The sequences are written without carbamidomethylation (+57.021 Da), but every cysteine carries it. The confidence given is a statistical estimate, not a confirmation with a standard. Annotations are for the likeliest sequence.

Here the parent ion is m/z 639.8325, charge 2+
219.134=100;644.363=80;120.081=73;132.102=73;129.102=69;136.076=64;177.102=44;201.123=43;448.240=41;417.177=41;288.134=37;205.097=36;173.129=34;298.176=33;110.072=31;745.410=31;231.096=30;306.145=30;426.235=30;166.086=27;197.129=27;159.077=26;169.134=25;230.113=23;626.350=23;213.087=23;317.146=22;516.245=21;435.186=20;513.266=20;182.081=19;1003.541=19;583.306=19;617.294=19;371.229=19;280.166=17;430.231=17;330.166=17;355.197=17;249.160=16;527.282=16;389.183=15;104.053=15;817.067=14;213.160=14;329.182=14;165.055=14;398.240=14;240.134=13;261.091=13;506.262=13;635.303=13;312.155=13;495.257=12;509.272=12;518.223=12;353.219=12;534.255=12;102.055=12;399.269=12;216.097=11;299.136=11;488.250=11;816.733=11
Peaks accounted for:
ion	m/z
y1 +L	132.102
y2 +S	219.134
y5 +TGA	448.240
y7 +PV	644.363
y8 +T	745.410
b2 +GF	205.097
b3 +T	306.145
b4 +E	435.186
b5 +V	534.255
b6 +T	635.303
y2-H2O	201.123
y4-H2O	329.182
y5-H2O	430.231
y7-H2O	626.350
b3-H2O	288.134
b4-H2O	417.177
b5-H2O	516.245
b6-H2O	617.294
a2	177.102
a5	506.262
internal TG	159.077
internal PV-CO	169.134
internal PV	197.129
internal TE-H2O	213.087
internal GAS	216.097
internal TGA	230.113
internal TE	231.096
internal VTP-H2O	280.166
internal VTP	298.176
internal TEV-H2O	312.155
internal TGAS	317.146
internal TEV	330.166
internal PVTG	355.197
internal PVTGA	426.235
internal PVTGAS	513.266
immonium E	102.055
immonium F	120.081
Plausible peptides: {"GFTEVTPVTGASL": 0.99}
Elemental formula: C57H91N13O20
Share of listed intensity explained: 68%
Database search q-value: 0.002
Protein: Double-stranded RNA-specific adenosine deaminase (ADAR, P55265)
Position in protein: 803-815
Observed mass: 1277.650 Da
Specificity: one end was not made by the enzyme
Residues whose order the peaks leave open: G1-F2, P7-V8, T9-A11

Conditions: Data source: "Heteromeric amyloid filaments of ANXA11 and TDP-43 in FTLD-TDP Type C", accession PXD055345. This one is from Homo sapiens. The digesting enzyme was chymotrypsin. Tandem mass spectra were obtained on Q Exactive Plus by means of HCD fragmentation.